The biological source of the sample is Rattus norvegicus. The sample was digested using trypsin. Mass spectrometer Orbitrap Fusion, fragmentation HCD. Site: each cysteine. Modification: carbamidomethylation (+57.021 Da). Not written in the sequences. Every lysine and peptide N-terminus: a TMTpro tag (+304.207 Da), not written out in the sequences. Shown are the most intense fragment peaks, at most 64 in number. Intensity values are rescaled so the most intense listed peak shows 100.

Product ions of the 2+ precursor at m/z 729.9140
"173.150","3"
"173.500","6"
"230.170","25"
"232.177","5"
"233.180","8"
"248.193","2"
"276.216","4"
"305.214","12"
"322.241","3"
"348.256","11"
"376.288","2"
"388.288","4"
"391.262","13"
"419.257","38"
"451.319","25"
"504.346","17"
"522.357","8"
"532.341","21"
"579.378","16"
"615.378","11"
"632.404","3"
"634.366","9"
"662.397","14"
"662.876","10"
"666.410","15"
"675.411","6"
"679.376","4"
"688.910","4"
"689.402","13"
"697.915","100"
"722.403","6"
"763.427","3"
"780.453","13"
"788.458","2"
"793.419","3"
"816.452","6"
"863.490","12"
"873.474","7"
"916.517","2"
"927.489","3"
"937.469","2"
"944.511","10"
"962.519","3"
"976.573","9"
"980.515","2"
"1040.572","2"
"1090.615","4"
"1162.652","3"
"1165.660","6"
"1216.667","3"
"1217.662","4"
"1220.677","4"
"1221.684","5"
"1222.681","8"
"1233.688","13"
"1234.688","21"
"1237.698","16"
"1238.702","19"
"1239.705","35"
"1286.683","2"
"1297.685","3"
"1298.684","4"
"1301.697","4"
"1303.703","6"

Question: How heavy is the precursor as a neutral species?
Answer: M = (m/z − 1.00728) × 2 = 1457.813 Da.

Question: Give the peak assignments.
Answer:
  697.915 p-CH4SO^2
  419.257 b1
  451.319 y1
  532.341 b2
  504.346 a2
  579.378 y3
  666.410 y4
  780.453 y5
  391.262 a1
  863.490 y6-CH4SO
  305.214 tag ion
  615.378 b3-CH4SO
  944.511 b7-CH4SO
  976.573 y7-CH4SO
  522.357 y2
  873.474 b6-CH4SO
  816.452 b5-CH4SO
  679.376 b3
  927.489 y6
  793.419 b4
  763.427 y5-NH3
  1040.572 y7
  937.469 b6

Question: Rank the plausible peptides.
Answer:
1. NLM(ox)NSGAK (confidence 0.99)

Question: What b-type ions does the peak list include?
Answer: b1, b2, b3, b4 and b6.

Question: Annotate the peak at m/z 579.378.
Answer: m/z 579.378, ion y3, the last 3 residues (GAK), charge 1+.